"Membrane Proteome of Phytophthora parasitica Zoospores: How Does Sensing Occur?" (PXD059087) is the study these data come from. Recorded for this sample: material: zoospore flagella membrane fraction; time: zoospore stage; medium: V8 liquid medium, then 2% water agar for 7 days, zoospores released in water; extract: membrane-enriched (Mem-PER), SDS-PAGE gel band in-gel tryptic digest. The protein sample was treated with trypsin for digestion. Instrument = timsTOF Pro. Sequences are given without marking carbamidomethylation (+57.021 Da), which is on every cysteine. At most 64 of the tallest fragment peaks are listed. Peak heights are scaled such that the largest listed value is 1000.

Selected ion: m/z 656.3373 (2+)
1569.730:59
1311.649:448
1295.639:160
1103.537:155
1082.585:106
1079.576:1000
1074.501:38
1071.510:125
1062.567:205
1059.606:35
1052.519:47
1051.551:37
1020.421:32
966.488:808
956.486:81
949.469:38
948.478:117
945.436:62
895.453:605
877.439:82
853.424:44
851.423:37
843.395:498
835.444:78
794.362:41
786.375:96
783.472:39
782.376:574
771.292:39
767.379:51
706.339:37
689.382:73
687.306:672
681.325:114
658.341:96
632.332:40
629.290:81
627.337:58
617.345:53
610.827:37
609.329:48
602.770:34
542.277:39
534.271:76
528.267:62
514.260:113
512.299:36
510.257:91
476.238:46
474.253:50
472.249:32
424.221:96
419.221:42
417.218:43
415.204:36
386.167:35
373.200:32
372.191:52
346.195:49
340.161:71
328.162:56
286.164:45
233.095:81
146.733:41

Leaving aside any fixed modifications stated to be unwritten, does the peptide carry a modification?
No modification to report.

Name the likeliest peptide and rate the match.
TMLALTEQYNK
P(correct): 99%

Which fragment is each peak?
233.095 b2+, 417.218 b4+, 424.221 y3+, 512.299 b5-H2O+, 534.271 y4-H2O+, 681.325 y5+, 782.376 y6+, 877.439 y7-H2O+, 895.453 y7+, 948.478 y8-H2O+, 949.469 y8-NH3+, 966.488 y8+, 1062.567 y9-NH3+, 1079.576 y9+
Further peaks fit a co-eluting peptide: EIDIGVPDENGR [z=2] - 528.267 b5+, 627.337 b6+, 687.306 y6+, 786.375 y7+, 843.395 y8+, 956.486 y9+, 1071.510 y10+